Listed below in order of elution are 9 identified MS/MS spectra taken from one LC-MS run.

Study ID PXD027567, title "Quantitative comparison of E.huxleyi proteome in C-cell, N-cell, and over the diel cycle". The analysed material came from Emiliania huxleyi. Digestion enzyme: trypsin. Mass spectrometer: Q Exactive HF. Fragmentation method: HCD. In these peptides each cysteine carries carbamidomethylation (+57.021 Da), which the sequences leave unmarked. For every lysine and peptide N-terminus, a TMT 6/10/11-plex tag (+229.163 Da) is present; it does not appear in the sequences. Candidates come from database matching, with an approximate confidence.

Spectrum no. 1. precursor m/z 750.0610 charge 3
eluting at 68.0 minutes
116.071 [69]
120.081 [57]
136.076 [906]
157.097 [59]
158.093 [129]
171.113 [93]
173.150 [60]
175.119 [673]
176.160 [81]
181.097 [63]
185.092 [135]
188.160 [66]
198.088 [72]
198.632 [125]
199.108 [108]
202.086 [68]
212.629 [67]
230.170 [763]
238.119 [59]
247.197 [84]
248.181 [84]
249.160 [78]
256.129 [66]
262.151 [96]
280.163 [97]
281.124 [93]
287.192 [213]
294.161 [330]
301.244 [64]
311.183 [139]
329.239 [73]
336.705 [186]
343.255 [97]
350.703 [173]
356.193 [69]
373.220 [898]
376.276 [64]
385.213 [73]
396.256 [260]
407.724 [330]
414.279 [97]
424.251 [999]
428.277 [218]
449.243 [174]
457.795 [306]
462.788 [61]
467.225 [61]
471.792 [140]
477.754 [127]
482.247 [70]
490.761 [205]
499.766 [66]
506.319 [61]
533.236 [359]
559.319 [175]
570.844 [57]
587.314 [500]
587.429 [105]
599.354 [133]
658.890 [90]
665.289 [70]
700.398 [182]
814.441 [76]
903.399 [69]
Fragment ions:
ion	m/z
y3	373.220
whole tag	230.170
y1	175.119
b4++	428.277
b5++	471.792
b8++	599.354
y1-NH3	158.093
b1	587.429
y3-NH3	356.193
y8	903.399
PTG internal	256.129
b5-H2O++	462.788
PTG-H2O internal	238.119
b7++	570.844
immonium F	120.081
Proposed peptide: KGPNSPTGFGPTCDPTR as its M+1 isotope [99%]
Theoretical neutral mass: 2246.1519 Da
Measured neutral mass: 2247.161 Da (M+1 peak)

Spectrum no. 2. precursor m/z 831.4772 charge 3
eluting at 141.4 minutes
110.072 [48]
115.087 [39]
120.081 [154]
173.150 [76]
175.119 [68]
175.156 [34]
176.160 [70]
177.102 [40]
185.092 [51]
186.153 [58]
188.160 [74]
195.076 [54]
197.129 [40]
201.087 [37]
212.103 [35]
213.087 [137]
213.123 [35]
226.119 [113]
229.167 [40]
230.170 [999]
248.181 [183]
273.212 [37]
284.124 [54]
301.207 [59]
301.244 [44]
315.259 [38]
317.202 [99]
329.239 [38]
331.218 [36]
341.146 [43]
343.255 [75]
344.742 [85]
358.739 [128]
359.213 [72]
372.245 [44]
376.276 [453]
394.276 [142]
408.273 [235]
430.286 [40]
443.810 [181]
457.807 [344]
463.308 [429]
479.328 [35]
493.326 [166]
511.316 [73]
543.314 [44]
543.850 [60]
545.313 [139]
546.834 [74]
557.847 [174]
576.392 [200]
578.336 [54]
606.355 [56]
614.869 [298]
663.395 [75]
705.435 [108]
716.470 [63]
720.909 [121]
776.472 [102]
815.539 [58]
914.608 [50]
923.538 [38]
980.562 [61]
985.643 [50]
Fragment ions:
ion	m/z
whole tag	230.170
y1	376.276
y2	463.308
b4++	457.807
b7++	614.869
b3++	408.273
y3	576.392
b6++	557.847
b5++	493.326
immonium F	120.081
PD internal	213.087
b2++	358.739
b9++	720.909
y4	705.435
y5	776.472
b8++	663.395
b1	359.213
b2	716.470
y7	980.562
b3	815.539
b7-NH3++	606.355
PDA internal	284.124
PD-CO internal	185.092
b4	914.608
b5	985.643
ENP internal	341.146
y6	923.538
AE internal	201.087
a1	331.218
NP internal	212.103
Proposed peptide: EKVVAENPDAGFAEISK as its M+1 isotope [99%]
Theoretical neutral mass: 2490.3938 Da
Measured neutral mass: 2491.410 Da (M+1 peak)

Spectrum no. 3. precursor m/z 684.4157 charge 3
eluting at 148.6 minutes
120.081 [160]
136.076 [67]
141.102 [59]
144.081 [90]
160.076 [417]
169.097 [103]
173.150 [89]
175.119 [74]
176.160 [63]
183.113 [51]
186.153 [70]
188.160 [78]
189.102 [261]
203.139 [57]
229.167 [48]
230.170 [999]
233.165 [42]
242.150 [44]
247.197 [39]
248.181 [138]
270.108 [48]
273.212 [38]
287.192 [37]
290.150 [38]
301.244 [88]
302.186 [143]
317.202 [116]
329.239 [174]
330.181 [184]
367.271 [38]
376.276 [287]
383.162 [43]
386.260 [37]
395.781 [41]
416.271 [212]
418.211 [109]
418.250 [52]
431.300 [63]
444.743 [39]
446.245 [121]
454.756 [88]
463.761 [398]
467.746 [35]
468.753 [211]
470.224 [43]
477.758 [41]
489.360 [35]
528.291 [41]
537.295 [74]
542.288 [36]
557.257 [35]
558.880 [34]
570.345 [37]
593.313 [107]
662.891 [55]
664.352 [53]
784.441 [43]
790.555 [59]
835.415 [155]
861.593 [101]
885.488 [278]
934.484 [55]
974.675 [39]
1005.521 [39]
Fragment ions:
ion	m/z
whole tag	230.170
y1	376.276
immonium F	120.081
b6	835.415
b2	446.245
b1	317.202
b3	593.313
y4	861.593
y4++	431.300
y3	790.555
b7	934.484
b4	664.352
a2	418.250
VAA internal	242.150
y3++	395.781
b8	1005.521
y5	974.675
y2++	367.271
y7++	558.880
Proposed peptide: SEFANGVAAIAGKK as its M+1 isotope [99%]
Theoretical neutral mass: 2049.2191 Da
Measured neutral mass: 2050.225 Da (M+1 peak)

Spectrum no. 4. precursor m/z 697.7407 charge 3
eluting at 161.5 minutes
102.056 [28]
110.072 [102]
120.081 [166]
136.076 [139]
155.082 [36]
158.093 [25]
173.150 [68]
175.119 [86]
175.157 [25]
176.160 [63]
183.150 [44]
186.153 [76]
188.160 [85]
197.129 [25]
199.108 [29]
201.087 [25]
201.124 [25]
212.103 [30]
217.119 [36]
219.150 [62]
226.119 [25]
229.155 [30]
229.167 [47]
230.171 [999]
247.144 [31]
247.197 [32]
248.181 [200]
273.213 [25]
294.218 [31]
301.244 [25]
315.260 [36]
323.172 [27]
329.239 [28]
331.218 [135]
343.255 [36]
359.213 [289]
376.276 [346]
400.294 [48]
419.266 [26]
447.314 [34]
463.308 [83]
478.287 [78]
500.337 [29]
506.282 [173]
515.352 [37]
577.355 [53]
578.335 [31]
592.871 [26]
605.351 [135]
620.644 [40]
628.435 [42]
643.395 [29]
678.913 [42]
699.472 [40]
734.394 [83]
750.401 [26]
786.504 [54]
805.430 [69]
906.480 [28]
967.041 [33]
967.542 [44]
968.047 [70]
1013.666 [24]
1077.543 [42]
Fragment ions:
ion	m/z
whole tag	230.171
y1	376.276
b1	359.213
b2	506.282
immonium F	120.081
b3	605.351
a1	331.218
b4	734.394
a2	478.287
b5	805.430
y5-NH3	786.504
a3	577.355
y3-NH3	628.435
y12++	678.913
b9	1077.543
y4-NH3	699.472
y2-NH3	515.352
GGP internal	212.103
y11++	643.395
b6	906.480
immonium E	102.056
y10++	592.871
y7	1013.666
Proposed peptide: EFVEATGGGPLSALRK as its M+1 isotope [99%]
Theoretical neutral mass: 2089.1937 Da
Measured neutral mass: 2090.200 Da (M+1 peak)

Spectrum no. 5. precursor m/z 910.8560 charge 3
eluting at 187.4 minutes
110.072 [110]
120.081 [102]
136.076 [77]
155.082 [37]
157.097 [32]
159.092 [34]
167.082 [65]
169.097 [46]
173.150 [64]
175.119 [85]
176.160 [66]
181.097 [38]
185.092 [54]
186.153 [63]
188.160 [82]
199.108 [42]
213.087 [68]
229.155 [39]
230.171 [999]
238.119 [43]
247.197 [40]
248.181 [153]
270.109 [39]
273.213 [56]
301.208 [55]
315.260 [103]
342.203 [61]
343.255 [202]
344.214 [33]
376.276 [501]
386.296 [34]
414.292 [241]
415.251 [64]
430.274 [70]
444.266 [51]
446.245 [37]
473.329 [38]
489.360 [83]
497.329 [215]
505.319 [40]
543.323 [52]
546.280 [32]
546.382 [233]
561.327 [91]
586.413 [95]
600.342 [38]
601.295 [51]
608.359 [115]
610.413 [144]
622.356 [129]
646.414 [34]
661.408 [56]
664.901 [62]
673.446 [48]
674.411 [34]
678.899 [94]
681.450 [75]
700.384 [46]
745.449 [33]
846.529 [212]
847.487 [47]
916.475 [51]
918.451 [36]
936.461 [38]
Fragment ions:
ion	m/z
whole tag	230.171
y1	376.276
y3	546.382
b9++	622.356
b10++	678.899
y2	489.360
b5++	430.274
b3	415.251
y4	661.408
b7++	543.323
y5	847.487
immonium W	159.092
b2	344.214
Proposed peptide: GGASKPEGTLPSAASIWDGLK as its M+1 isotope [99%]
Theoretical neutral mass: 2728.5368 Da
Measured neutral mass: 2729.546 Da (M+1 peak)

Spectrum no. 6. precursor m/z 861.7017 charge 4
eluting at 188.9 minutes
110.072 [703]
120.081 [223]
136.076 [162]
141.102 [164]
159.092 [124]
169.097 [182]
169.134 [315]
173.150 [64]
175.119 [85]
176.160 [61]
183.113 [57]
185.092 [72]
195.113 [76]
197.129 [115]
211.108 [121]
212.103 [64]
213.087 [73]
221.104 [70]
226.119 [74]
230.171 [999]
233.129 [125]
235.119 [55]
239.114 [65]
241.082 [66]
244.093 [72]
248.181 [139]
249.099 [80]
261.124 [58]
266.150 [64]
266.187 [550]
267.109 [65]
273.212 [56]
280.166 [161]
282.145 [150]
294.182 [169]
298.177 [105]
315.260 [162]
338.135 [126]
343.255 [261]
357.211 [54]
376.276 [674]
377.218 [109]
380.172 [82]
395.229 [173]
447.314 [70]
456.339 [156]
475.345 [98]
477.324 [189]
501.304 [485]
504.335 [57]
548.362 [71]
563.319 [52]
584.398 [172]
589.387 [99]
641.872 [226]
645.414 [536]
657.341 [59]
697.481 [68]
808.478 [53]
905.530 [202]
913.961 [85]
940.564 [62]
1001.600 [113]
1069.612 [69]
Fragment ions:
ion	m/z
whole tag	230.171
immonium H	110.072
y1	376.276
y4	645.414
b1	343.255
immonium F	120.081
y6	905.530
y2	477.324
b3	584.398
immonium Y	136.076
a1	315.260
b2	456.339
b13++	913.961
y3	548.362
b7	1069.612
b4	697.481
b6	940.564
y5	808.478
Proposed peptide: IIQLNEETHEFNEVAQFEHPYPATK as its M+1 isotope [99%]
Theoretical neutral mass: 3441.7611 Da
Measured neutral mass: 3442.778 Da (M+1 peak)

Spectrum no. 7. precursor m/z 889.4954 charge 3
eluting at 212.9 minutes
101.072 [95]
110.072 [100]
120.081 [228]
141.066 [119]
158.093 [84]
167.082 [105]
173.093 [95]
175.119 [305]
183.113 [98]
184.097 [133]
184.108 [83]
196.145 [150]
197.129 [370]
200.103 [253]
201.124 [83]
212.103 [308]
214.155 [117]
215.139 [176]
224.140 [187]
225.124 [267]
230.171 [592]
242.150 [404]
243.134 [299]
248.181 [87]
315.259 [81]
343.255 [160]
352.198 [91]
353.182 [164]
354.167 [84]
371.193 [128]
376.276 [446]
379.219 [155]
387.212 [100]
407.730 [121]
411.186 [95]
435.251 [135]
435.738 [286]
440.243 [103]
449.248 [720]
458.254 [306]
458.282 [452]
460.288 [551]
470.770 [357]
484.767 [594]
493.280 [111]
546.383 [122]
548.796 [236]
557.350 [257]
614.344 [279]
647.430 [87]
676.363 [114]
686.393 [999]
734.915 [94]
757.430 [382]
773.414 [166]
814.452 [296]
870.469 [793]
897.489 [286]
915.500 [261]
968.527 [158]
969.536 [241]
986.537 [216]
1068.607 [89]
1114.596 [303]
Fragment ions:
ion	m/z
b4	686.393
y8	870.469
whole tag	230.171
y4	460.288
b2	458.282
QL internal	242.150
b5	757.430
VP internal	197.129
y1	175.119
b9	1114.596
LE internal	243.134
b6	814.452
b7-H2O	897.489
y8++	435.738
LE-H2O internal	225.124
b7	915.500
b3	557.350
AQ internal	200.103
y9	969.536
b8	986.537
TL internal	215.139
y7	773.414
QLE-H2O internal	353.182
b1	343.255
b8-H2O	968.527
QLE internal	371.193
QL-CO internal	214.155
y6	676.363
y7++	387.212
immonium Q	101.072
TA internal	173.093
PPTD internal	411.186
y10	1068.607
y1-NH3	158.093
a1	315.259
Proposed peptide: LDVEAGTAQLQLEVVPPTDTLAR as its M+1 isotope [99%]
Theoretical neutral mass: 2664.4537 Da
Measured neutral mass: 2665.464 Da (M+1 peak)

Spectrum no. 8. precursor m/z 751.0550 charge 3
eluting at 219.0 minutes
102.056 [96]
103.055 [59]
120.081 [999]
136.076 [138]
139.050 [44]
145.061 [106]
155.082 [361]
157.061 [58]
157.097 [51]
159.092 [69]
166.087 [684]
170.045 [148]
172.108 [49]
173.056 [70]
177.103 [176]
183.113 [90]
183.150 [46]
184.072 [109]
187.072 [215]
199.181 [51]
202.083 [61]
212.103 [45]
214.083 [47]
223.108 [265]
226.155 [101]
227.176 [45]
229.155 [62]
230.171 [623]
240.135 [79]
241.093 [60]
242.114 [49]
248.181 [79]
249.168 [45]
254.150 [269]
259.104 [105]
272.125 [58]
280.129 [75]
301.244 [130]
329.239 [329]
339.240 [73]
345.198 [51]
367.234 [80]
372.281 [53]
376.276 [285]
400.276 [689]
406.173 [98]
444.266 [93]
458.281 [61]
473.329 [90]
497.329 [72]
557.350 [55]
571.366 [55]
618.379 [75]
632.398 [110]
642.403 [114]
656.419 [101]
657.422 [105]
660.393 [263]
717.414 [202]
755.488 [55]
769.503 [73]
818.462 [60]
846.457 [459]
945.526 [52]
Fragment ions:
ion	m/z
immonium F	120.081
b2	400.276
y1	166.087
whole tag	230.171
b6	846.457
PG internal	155.082
b1	329.239
PGV internal	254.150
y2	223.108
b4	660.393
GE internal	187.072
b5	717.414
immonium Y	136.076
a1	301.244
a4	632.398
GSG-H2O internal	184.072
GS internal	145.061
GSGG internal	259.104
y5-H2O	406.173
immonium E	102.056
PGVL internal	367.234
y3	280.129
b3	497.329
GD internal	173.056
GSG internal	202.083
a6	818.462
VGD internal	272.125
a2	372.281
b7	945.526
LL-CO internal	199.181
VG internal	157.097
SPG internal	242.114
LL internal	227.176
Proposed peptide: VAPYGEVGDGSSPGVLLGSGGF [90%]
Theoretical neutral mass: 2250.1371 Da
Measured neutral mass: 2250.143 Da

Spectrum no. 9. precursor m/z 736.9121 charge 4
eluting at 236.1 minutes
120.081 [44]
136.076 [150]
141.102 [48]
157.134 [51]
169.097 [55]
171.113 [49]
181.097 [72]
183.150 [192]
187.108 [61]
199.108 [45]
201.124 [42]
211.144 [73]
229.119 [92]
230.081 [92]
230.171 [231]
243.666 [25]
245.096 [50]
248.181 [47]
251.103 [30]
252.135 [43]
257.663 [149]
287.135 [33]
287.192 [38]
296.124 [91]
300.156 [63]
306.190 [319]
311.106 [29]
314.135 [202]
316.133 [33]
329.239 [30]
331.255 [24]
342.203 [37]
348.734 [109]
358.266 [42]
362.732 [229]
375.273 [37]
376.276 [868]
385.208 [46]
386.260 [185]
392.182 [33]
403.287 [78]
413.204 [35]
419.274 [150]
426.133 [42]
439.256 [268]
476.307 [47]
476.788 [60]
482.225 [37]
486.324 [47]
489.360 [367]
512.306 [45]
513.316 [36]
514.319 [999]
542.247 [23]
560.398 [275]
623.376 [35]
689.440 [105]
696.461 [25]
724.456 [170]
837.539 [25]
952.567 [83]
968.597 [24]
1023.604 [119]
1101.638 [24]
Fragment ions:
ion	m/z
b3	514.319
y1	376.276
y2	489.360
y3	560.398
PLLD internal	439.256
whole tag	230.171
PTD internal	314.135
PL-CO internal	183.150
b2	386.260
b5	724.456
immonium Y	136.076
b8	1023.604
y4	689.440
LD internal	229.119
PTD-H2O internal	296.124
b7	952.567
PL internal	211.144
PT-H2O internal	181.097
LDA internal	300.156
PA internal	169.097
M(+15.99)P internal	245.096
PT-CO internal	171.113
PA-CO internal	141.102
a3	486.324
PT internal	199.108
LD-CO internal	201.124
DYM(+15.99) internal	426.133
a2	358.266
b1	287.192
PAPTD internal	482.225
LLD internal	342.203
PLLDAI internal	623.376
PTDV internal	413.204
IDY internal	392.182
M(+15.99)PA internal	316.133
YM(+15.99) internal	311.106
a5	696.461
b6	837.539
y8	1101.638
PTDVE internal	542.247
Proposed peptide: GVQPLLDAIIDYM(+15.99)PAPTDVEAIK as its M+1 isotope [95%]
Theoretical neutral mass: 2942.6080 Da
Measured neutral mass: 2943.619 Da (M+1 peak)